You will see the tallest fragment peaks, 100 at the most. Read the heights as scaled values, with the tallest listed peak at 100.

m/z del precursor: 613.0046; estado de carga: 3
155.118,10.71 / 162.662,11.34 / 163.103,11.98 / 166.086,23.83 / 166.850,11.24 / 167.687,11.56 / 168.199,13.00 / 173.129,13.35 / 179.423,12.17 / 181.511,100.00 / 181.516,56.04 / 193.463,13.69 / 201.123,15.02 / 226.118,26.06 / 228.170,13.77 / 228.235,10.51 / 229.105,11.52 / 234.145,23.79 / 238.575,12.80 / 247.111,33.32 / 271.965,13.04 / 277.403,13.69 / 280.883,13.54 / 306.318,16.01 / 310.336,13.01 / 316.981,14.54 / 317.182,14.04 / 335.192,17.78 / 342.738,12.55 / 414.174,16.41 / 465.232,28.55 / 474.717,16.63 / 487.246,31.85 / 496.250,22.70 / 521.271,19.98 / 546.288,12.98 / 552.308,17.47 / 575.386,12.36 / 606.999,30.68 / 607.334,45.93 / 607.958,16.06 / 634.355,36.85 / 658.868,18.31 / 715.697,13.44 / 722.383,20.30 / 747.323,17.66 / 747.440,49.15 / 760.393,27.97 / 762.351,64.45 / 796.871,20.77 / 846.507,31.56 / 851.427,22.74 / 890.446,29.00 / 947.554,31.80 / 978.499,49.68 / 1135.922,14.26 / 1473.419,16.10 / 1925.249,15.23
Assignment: RFASGGADKTVIIWTSK
Match confidence: near certain
Alternative assignments: none close
Calculated monoisotopic mass: 1835.9894 Da
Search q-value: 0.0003
Protein match: Intraflagellar transport protein 122 homolog (IFT122, H9CTG6)
Species: Chlamydomonas reinhardtii
Marked peaks:
* 762.351 = b8
* 747.440 = y6
* 607.334 = precursor-H2O+++ M+1
* 634.355 = y5
* 487.246 = b10-H2O++
* 947.554 = y8
* 846.507 = y7
* 606.999 = precursor-H2O+++
* 890.446 = b9
* 234.145 = y2
* 496.250 = b10++
* 521.271 = y4
* 658.868 = b13++
* 335.192 = y3
* 317.182 = y3-H2O

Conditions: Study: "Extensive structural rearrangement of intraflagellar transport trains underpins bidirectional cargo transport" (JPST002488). The sample was prepared from Chlamydomonas reinhardtii. Sample conditions: strain: CC-4422 (dhc1b-3, mt+); genotype: dhc1b-3 temperature-sensitive dynein-2 heavy chain mutant; material: cilia; treatment: 34 °C for 10 hours, in situ DSSO cross-linking; medium: Tris-acetate-phosphate (TAP); extract: DSSO cross-linked peptides, size exclusion chromatography fraction; fraction: SEC B12. The enzyme used for digestion was trypsin. Source instrument: Orbitrap Eclipse.